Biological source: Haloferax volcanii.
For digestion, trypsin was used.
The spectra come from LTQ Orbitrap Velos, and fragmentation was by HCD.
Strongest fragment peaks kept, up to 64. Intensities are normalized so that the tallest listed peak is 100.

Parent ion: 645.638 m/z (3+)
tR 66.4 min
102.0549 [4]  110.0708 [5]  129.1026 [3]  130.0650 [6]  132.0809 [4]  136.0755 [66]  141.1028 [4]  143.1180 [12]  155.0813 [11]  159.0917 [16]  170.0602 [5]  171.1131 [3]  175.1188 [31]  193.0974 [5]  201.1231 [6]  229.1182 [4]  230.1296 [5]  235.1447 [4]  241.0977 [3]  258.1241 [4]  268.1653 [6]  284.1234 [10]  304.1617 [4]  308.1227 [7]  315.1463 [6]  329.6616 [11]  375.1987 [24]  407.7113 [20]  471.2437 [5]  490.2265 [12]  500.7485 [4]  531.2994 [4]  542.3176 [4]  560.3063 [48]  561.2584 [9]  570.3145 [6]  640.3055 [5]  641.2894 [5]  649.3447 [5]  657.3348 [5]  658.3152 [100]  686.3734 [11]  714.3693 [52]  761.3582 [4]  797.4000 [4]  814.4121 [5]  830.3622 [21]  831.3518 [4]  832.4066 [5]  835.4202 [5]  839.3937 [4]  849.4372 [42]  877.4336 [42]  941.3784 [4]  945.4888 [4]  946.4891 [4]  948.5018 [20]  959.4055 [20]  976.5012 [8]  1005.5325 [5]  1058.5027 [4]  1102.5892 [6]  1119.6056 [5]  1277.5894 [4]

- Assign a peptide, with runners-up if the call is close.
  {"RWAGVSGYVEGDPADAER": "99%"}

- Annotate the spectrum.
  y1 (175.1188) | y2 (304.1617) | y3 (375.1987) | y4 (490.2265) | y5 (561.2584) | y6 (658.3152) | y6++ (329.6616) | y8 (830.3622) | y9 (959.4055) | b4 (471.2437) | b5 (570.3145) | b7 (714.3693) | b8 (877.4336) | b9 (976.5012) | b12 (1277.5894) | y6-H2O (640.3055) | y6-NH3 (641.2894) | a5 (542.3176) | a7 (686.3734) | a8 (849.4372) | a9 (948.5018) | VE-CO internal (201.1231) | VE internal (229.1182) | WA-CO internal (230.1296) | WA internal (258.1241) | DPA internal (284.1234) | SGY internal (308.1227) | WAG internal (315.1463) | E immonium (102.0549) | Y immonium (136.0755) | W immonium (159.0917)